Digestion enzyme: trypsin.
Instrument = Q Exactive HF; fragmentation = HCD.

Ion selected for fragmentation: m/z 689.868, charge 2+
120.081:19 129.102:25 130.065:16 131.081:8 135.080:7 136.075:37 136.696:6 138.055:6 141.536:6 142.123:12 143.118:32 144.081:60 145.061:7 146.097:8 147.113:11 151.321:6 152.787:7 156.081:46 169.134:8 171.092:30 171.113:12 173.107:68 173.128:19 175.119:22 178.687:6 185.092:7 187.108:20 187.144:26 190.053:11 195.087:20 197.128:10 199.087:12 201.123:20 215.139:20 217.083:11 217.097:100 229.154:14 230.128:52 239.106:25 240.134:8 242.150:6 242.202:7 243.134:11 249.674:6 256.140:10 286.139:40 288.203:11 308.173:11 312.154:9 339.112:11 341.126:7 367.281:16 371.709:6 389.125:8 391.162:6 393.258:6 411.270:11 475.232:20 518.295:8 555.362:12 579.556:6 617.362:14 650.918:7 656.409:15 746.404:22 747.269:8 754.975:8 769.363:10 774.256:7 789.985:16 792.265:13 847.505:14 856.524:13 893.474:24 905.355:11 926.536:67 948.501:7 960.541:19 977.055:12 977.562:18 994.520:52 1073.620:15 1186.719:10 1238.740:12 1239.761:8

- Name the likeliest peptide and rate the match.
  1) GLDVTFEVTELR (prob. 0.99)

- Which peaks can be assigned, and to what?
  imm. F = 120.081 | a2 = 143.118 | b2 = 171.113 | y1 = 175.119 | b3 = 286.139 | y2 = 288.203 | y4 = 518.295 | y5 = 617.362 | y6 = 746.404 | y7 = 893.474 | y8 = 994.520

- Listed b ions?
  b2 and b3.

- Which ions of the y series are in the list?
  y1, y2, y4, y5, y6, y7 and y8.